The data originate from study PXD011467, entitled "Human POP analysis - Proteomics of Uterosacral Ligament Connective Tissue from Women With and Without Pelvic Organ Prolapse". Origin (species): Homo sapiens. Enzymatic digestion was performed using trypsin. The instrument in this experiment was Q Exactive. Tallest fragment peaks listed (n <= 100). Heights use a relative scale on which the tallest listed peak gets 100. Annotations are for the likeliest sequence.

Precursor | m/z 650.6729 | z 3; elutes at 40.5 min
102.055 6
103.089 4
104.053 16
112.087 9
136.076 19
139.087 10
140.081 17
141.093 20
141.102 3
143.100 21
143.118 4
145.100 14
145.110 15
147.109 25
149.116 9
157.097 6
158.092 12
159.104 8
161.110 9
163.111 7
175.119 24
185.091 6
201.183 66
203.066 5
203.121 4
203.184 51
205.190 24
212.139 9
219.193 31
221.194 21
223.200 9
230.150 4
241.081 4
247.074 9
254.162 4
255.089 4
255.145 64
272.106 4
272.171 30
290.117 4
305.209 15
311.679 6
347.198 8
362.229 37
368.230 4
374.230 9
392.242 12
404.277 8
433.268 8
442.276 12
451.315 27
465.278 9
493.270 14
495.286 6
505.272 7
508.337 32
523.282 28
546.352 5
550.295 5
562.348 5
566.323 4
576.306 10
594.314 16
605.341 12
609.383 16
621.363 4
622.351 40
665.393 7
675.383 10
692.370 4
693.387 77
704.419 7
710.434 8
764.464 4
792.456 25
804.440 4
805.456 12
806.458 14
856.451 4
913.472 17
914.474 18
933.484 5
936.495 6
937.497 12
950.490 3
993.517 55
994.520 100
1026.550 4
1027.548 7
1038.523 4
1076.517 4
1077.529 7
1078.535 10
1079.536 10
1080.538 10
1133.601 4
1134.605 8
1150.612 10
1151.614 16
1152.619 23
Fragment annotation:
104.053,immonium M
305.209,intact tag
392.242,b1
451.315,y1
495.286,a2
505.272,b2-H2O
508.337,y2
523.282,b2
609.383,y3
622.351,b3
665.393,a4
675.383,b4-H2O
693.387,b4
710.434,y4
764.464,a5
792.456,b5
1038.523,b7
Rank 1: (+304.21)-SMVAVMDSDTTGK(+304.21) [very strong, 99%]
Modifications: an iTRAQ 8-plex tag on the N-terminus and an iTRAQ 8-plex tag on K13; Calculated monoisotopic mass: 1949.0059 Da; Mass error: -4.6 ppm; Explained intensity: 23%; Cleavages seen: 10 of 12; Protein match: Calpain small subunit 1 (CAPNS1, P04632); Position in protein: 146-158; Protein's organism: Homo sapiens; Order taken from the database: M6-D7, S8-D9
Apparently also in the isolation window: (+304.21)-GMTVYGLPR [z=2] - y1 175.119, y2 272.171, y4 442.276, b2 493.270, y5 605.341, y7 805.456, b5 856.451, b6 913.472, y8 936.495, b7 1026.550